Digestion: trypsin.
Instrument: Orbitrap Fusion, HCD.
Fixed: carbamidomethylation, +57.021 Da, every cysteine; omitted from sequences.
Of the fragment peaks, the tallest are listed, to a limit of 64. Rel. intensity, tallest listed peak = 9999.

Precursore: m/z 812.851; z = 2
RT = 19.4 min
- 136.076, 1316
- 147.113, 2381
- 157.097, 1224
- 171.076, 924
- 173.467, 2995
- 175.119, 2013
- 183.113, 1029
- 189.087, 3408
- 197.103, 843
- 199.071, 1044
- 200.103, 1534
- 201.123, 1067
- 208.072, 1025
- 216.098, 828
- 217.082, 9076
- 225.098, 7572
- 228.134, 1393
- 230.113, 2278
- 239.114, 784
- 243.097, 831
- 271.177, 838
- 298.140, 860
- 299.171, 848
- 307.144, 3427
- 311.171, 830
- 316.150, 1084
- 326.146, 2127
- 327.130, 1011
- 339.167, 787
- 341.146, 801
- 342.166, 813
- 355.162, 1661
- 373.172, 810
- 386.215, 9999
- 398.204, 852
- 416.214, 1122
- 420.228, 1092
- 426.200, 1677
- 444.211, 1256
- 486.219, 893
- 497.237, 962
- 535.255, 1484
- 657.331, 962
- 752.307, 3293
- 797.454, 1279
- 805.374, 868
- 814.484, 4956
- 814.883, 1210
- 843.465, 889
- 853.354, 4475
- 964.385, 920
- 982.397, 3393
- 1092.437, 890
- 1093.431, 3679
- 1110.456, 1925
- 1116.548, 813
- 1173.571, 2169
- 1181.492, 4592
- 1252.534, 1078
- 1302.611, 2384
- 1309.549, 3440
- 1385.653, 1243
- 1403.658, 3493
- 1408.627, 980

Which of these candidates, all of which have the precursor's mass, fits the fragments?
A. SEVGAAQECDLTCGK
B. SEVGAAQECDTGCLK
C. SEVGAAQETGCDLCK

C fits best. The counts of b and y ions that match are 12 for A, 13 for B and 16 for C.

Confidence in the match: 99%
Annotated peaks: [(147.113, "y1"), (157.097, "internal VG"), (189.087, "a2"), (199.071, "b2-H2O"), (200.103, "internal AQ"), (217.082, "b2"), (228.134, "internal VGA"), (298.140, "b3-H2O"), (299.171, "internal VGAA"), (307.144, "y2"), (316.150, "b3"), (355.162, "b4-H2O"), (373.172, "b4"), (416.214, "a5"), (420.228, "y3"), (426.200, "b5-H2O"), (444.211, "b5"), (497.237, "b6-H2O"), (535.255, "y4"), (752.307, "y6"), (853.354, "y7"), (964.385, "y8-H2O"), (982.397, "y8"), (1092.437, "y9-H2O"), (1093.431, "y9-NH3"), (1110.456, "y9"), (1181.492, "y10"), (1252.534, "y11"), (1309.549, "y12"), (1408.627, "y13")]